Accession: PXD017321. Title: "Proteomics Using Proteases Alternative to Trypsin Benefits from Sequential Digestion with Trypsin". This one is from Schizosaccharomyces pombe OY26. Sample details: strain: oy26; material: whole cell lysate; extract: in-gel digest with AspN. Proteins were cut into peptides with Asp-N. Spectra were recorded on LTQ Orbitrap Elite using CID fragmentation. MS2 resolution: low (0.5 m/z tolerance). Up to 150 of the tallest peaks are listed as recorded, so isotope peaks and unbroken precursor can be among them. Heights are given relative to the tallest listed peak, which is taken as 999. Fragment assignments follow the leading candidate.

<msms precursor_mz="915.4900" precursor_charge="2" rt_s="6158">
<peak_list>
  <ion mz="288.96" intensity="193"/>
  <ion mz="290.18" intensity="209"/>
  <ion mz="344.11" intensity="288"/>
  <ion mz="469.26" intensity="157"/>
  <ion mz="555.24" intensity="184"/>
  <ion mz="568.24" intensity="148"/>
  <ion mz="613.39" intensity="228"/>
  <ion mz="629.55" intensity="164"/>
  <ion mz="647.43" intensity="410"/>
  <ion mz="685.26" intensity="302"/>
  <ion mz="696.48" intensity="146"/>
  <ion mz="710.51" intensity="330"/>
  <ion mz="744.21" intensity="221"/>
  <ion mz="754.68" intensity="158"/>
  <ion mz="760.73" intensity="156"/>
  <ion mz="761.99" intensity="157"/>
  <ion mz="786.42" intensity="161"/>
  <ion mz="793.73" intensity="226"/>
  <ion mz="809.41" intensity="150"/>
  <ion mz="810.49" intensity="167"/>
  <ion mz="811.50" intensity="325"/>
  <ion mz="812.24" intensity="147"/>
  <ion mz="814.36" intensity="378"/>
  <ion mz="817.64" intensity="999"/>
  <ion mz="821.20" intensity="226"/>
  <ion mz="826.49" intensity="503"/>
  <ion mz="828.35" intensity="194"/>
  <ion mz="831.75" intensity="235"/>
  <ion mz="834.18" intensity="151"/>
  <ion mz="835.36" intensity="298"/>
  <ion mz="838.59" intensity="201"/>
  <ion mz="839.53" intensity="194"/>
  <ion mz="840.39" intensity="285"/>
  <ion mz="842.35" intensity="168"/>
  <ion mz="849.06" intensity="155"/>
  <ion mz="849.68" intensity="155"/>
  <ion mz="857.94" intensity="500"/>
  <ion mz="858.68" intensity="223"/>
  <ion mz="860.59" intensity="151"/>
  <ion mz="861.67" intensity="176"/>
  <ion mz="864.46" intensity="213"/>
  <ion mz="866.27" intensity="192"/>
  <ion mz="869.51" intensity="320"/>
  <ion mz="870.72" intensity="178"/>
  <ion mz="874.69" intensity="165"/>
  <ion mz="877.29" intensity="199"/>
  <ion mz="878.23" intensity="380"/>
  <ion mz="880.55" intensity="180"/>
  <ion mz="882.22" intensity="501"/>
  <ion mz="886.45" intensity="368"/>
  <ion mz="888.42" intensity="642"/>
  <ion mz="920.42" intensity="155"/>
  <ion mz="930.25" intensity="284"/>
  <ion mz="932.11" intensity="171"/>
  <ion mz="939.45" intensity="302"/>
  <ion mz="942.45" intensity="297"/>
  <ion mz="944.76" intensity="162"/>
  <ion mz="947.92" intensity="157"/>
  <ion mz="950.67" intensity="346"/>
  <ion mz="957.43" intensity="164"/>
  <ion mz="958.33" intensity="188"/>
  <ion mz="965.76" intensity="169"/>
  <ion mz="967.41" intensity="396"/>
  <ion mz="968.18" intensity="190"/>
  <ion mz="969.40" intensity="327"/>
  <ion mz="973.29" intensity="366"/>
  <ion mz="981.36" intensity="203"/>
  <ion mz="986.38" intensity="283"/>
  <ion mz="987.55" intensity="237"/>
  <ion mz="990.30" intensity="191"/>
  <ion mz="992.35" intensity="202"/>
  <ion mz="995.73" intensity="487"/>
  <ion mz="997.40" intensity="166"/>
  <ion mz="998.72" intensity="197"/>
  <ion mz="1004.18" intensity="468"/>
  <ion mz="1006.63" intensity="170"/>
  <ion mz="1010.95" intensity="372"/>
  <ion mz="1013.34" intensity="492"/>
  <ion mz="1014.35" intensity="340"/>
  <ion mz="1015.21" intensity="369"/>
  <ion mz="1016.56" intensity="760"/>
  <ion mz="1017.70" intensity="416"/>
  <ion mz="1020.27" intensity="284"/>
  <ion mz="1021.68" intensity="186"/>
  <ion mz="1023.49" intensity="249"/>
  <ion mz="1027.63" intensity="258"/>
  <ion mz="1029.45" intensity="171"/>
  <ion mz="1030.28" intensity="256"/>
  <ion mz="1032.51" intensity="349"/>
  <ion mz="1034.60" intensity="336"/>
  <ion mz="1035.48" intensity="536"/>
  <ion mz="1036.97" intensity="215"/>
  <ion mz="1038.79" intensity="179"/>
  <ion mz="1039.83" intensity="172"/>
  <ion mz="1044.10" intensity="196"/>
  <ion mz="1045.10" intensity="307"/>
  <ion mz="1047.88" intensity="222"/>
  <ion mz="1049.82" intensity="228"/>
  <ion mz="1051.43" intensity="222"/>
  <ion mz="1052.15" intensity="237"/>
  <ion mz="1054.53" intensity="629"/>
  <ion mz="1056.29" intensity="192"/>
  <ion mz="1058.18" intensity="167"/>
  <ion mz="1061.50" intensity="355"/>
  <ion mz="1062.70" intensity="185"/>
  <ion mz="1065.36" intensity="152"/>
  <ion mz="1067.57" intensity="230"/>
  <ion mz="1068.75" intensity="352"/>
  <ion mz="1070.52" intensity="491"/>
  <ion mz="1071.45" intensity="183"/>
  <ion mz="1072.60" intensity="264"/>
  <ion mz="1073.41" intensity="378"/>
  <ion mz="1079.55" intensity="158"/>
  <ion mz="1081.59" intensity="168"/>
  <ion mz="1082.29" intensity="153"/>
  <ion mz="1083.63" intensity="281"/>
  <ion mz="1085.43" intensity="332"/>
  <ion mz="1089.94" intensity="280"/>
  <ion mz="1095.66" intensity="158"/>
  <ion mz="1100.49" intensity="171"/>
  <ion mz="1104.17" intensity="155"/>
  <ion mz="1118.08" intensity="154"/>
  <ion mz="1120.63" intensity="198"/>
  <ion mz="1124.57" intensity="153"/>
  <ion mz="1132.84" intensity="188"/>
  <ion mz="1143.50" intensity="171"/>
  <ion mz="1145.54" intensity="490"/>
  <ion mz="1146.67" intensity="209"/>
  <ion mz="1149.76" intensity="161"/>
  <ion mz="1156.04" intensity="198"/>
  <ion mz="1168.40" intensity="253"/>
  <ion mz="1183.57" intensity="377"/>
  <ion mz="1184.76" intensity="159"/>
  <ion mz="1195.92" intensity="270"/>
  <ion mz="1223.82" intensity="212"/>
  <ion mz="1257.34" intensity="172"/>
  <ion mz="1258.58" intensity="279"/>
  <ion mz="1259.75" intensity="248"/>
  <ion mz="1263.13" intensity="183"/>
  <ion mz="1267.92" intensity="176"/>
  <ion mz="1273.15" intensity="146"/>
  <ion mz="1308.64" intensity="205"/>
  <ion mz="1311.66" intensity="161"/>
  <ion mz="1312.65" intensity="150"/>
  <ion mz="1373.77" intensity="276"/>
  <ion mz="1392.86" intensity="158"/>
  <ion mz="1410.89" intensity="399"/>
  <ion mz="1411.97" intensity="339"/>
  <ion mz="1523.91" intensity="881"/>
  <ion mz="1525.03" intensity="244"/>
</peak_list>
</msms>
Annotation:
- 647.43: y5
- 888.42: y8 +AGI
- 1016.56: y9 +K
- 1145.54: y10 +E
- 1258.58: y11 +L
- 1373.77: y12 +D
- 857.94: y15^2+ +EVL
- 344.11: b3 +DEV
- 685.26: b6 +LDL
- 814.36: b7 +E
- 942.45: b8 +K
- 1013.34: b9 +A
- 1070.52: b10 +G
- 1183.57: b11 +I
- 1311.66: b12 +K
- 1410.89: b13 +V
- 1523.91: b14 +I
- 786.42: a7
- 1014.35: b9 iso1
- 1017.70: y9 iso1
- 1071.45: b10 iso1
- 1146.67: y10 iso1
- 1184.76: b11 iso1
- 1259.75: y11 iso1
- 1312.65: b12 iso1
- 1411.97: b13 iso1
- 1525.03: b14 iso1
First choice: DEVLDLEKAGIKVIQC[+57.0215] - confident, 99%
Modified residues: carbamidomethylation on C16; Calculated mass: 1828.9605 Da; Error: +2.7 ppm; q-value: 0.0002; Protein match: Probable 5-methyltetrahydropteroyltriglutamate--homocysteine methyltransferase (met26, Q9UT19)